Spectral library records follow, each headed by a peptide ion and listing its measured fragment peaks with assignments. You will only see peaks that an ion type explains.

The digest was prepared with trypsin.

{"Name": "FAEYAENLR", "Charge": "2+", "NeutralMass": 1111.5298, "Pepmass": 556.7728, "msms": {"120.081": [100, "imm(F)"],"136.076": [46, "imm(Y)"],"157.109": [4, "y1-H2O"],"158.092": [12, "y1-NH3"],"173.092": [6, "internal AE-CO"],"175.119": [63, "y1"],"191.118": [41, "a2"],"200.139": [4, "internal NL-CO"],"201.087": [8, "internal AE"],"219.113": [29, "b2"],"228.134": [12, "internal NL"],"271.178": [7, "y2-NH3"],"288.202": [9, "y2"],"315.131": [3, "internal AEN"],"348.156": [5, "b3"],"385.217": [4, "y3-NH3"],"402.245": [10, "y3"],"531.292": [9, "y4"],"602.326": [24, "y5"],"765.388": [26, "y6"],"876.429": [5, "y7-H2O"],"894.430": [28, "y7"],"965.468": [13, "y8"]}}
Est. probability: 0.99

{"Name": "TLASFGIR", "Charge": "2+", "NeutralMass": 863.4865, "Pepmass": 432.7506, "msms": {"120.081": [9, "imm(F)"],"143.118": [8, "internal GI-CO"],"157.134": [2, "internal LA-CO"],"158.092": [4, "y1-NH3"],"171.113": [2, "internal GI"],"175.119": [16, "y1"],"185.129": [2, "internal LA"],"187.144": [100, "a2"],"197.128": [1, "b2-H2O"],"215.139": [19, "b2"],"271.176": [3, "y2-NH3"],"286.177": [1, "b3"],"288.203": [1, "y2"],"292.130": [2, "internal SFG"],"328.198": [5, "y3-NH3"],"345.224": [4, "y3"],"363.166": [4, "internal ASFG"],"475.267": [3, "y4-NH3"],"492.293": [6, "y4"],"562.301": [1, "y5-NH3"],"579.325": [17, "y5"],"632.351": [5, "y6-H2O"],"650.362": [62, "y6"],"763.443": [2, "y7"]}}
Est. probability: 0.99